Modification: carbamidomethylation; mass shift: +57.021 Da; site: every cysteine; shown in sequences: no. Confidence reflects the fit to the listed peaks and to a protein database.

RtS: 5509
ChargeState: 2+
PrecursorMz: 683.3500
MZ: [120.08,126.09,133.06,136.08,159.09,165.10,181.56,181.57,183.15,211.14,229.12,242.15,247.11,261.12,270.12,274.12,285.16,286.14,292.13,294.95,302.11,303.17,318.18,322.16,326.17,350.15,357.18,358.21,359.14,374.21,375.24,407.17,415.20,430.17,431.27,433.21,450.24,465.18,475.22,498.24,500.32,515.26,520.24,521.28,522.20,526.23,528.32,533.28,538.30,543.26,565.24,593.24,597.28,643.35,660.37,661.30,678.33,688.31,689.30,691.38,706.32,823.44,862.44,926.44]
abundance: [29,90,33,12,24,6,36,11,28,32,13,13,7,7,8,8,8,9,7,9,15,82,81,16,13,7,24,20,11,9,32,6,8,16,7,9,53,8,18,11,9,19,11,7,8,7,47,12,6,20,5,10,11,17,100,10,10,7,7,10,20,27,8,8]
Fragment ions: 133.06 [y1 +N], 303.17 [y2 +K[Acetyl]], 450.24 [y3 +F], 660.37 [y5 +PI], 823.44 [y6 +Y], 242.15 [b3 +GAL], 357.18 [b4 +D], 543.26 [b5 +W], 706.32 [b6 +Y], 285.16 [y2-H2O], 286.14 [y2-NH3], 433.21 [y3-NH3], 643.35 [y5-NH3], 688.31 [b6-H2O], 515.26 [a5], 678.33 [a6], 358.21 [internal-PIF], 374.21 [internal-YPI], 415.20 [internal-LDW], 431.27 [internal-IFK[Acetyl]], 465.18 [internal-DWY], 521.28 [internal-YPIF], 528.32 [internal-PIFK[Acetyl]], 120.08 [imm F], 126.09 [imm K(ac)-NH3], 136.08 [imm Y], 159.09 [imm W]
Possible peptides:
* GALDWYPIFK[Acetyl]N 0.99
Modifications: acetylation on K10
Elemental formula: C67H92N14O17
Precursor mass error: +6.6 ppm
Intensity explained: 58%
Bond coverage: 7 of 10
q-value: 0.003
Protein's organism: Saccharomyces cerevisiae
Observed mass: 1364.685 Da
Peptide ends: one end was not made by the enzyme

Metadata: Organism of origin: Saccharomyces cerevisiae. Conditions of this sample: material: cells; medium: medium lacking leucine and uracil. The peptides result from digestion with trypsin. MS2 spectra: HCD, acquired on Orbitrap Eclipse.